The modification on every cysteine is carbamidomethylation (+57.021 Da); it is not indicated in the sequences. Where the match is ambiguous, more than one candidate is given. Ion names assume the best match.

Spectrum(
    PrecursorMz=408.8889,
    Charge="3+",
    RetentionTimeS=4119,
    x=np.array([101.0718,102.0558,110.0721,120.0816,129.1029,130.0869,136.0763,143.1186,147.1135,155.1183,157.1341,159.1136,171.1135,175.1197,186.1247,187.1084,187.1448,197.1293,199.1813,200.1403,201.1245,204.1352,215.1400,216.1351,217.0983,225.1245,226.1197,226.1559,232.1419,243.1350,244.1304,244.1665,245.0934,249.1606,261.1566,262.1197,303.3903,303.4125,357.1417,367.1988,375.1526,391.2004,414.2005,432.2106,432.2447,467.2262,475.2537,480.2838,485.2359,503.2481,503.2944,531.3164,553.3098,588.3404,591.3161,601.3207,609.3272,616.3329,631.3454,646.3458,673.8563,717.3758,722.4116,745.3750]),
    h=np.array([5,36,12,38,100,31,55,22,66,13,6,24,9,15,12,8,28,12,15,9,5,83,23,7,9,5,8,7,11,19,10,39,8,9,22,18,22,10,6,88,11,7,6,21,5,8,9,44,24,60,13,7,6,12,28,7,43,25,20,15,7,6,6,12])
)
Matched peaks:
147.1135 y1 +K
204.1352 y2 +G
367.1988 y3 +Y
480.2838 y4 +I
609.3272 y5 +E
722.4116 y6 +L
216.1351 b2 +KS
432.2106 b4 +SE
503.2481 b5 +A
616.3329 b6 +L
745.3750 b7 +E
129.1029 y1-H2O
130.0869 y1-NH3
186.1247 y2-H2O
187.1084 y2-NH3
591.3161 y5-H2O
414.2005 b4-H2O
485.2359 b5-H2O
475.2537 a5
588.3404 a6
717.3758 a7
215.1400 int(LE-CO)
225.1245 int(LE-H2O)
243.1350 int(LE)
375.1526 int(SSEA)
102.0558 Imm-E
136.0763 Imm-Y
Hits:
#1 KSSEALEIYGK, near certain
Modifications: none
Chemical formula: C54H89N13O19
Calculated mass: 1223.6398 Da
Precursor mass error: +4.2 ppm
Intensity explained: 63%
Backbone bonds with an ion: 8 of 10
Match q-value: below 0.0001
From protein: Leucine-rich PPR motif-containing protein, mitochondrial (bsf, Q9VJ86)
Order not fixed by the main ion series: K1-S2, S3-E4

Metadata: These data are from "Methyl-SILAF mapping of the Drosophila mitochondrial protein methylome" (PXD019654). The sample was obtained from Drosophila melanogaster. The proteins had been digested by trypsin. Fragmentation = HCD.